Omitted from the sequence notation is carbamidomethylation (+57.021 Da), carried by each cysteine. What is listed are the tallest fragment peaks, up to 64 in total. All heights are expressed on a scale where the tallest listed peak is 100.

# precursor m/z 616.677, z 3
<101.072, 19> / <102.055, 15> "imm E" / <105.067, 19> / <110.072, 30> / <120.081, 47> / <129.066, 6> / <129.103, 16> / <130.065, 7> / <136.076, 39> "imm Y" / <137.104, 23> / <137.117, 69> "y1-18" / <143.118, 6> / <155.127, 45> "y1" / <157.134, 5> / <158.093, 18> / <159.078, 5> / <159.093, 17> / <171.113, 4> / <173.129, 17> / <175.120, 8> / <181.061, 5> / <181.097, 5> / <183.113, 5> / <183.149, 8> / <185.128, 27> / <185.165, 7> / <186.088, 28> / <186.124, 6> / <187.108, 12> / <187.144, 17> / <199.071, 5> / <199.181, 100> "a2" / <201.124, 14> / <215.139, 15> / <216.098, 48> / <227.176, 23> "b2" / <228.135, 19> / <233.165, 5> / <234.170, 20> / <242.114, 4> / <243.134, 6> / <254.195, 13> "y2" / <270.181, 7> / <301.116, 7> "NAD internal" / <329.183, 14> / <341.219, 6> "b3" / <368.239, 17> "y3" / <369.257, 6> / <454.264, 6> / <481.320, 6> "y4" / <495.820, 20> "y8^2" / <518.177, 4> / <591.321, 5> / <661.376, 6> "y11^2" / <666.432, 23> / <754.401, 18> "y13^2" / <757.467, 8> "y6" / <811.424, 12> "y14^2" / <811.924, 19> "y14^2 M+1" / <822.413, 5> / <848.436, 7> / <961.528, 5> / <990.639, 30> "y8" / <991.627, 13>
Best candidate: IINADSEDPK[Label:13C(6)15N(2)]YIINVK[Label:13C(6)15N(2)]
Probability: 99%
Modified residues: a heavy SILAC label on K10 and a heavy SILAC label on K16 | Chemical formula: C70[13C]12H134N16[15N]4O27 | Theoretical neutral mass: 1847.0011 Da | Explained intensity: 43% | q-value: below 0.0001 | Neutral mass: 1847.009 Da

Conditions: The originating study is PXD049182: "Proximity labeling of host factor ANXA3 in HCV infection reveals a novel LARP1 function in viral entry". Experimental condition: organism: Homo sapiens; hepatitis C virus; strain: Huh7.5; material: cell lysate streptavidin pull-down; extract: biotinylated proteins, streptavidin enrichment, in-gel trypsin digest. The proteins were cleaved with trypsin. Which instrument and fragmentation? Q Exactive and HCD.